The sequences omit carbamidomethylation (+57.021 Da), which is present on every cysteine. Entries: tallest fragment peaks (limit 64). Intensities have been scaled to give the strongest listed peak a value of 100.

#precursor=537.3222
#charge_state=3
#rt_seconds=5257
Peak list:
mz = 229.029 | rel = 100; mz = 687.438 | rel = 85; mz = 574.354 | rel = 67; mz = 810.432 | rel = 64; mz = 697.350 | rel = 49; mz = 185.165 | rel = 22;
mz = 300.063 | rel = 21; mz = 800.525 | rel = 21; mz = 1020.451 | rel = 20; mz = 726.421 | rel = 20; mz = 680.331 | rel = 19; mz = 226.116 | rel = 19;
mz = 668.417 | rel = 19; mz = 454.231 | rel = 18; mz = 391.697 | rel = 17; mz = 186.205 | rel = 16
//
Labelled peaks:
- 574.354: y5
- 687.438: y6 +L
- 800.525: y7 +L
- 697.350: b6
- 810.432: b7 +L
- 454.231: internal PENL
Putative peptide: DLKPENLLLASK(fo)LK
Confidence in the match: 0.35
Other possibilities: other (0.65)
Observed mass: 1608.945 Da

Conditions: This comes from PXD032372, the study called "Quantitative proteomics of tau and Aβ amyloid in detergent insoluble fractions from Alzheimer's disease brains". The sample was prepared from Homo sapiens. Sample conditions: material: frontal cortex; clinical group: Alzheimer's disease. Enzyme: trypsin. Data were collected with HCD fragmentation on Orbitrap Eclipse.